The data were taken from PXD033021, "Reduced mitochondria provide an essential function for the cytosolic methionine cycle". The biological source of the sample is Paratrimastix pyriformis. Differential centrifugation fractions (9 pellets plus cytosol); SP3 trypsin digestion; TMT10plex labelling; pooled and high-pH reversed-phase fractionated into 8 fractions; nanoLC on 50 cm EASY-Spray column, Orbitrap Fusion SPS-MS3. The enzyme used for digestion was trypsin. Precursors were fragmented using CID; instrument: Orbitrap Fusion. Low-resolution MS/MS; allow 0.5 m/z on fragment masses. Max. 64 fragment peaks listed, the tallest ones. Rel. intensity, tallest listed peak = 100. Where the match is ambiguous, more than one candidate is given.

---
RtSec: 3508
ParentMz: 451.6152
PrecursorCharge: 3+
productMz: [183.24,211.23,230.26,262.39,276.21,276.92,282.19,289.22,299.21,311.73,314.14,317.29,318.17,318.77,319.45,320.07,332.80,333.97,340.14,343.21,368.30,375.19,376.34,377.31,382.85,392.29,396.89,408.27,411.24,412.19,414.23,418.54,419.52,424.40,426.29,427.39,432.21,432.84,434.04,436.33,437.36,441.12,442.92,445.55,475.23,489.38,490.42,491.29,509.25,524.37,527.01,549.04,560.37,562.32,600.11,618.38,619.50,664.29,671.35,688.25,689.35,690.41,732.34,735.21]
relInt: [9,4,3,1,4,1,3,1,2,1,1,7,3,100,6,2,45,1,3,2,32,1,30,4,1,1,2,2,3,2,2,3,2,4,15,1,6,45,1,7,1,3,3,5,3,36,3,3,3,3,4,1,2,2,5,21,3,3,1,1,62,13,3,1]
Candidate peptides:
* (tmt)-SHPIAELK(tmt) (near certain)
Molecular formula: C56[13C]8H107N13[15N]2O16
Precursor mass error: +0.6 ppm
Share of listed intensity explained: 58%
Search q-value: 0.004
Protein: 40S ribosomal protein S10 (PAPYR_6032, A0ABQ8UG20)
Position in protein: 99-106
Species: Paratrimastix pyriformis
Observed mass: 1351.824 Da
Residues the ladder does not order: H2-P3
Peak annotations:
* 276.21 = b_3^2
* 317.29 = b_1
* 332.80 = b_4^2
* 368.30 = b_5^2
* 376.34 = y_1
* 377.31 = y_1 isotope
* 426.29 = a_2
* 432.84 = b_6^2
* 489.38 = y_2
* 490.42 = y_2 isotope
* 618.38 = y_3
* 619.50 = y_3 isotope
* 689.35 = y_4
* 690.41 = y_4 isotope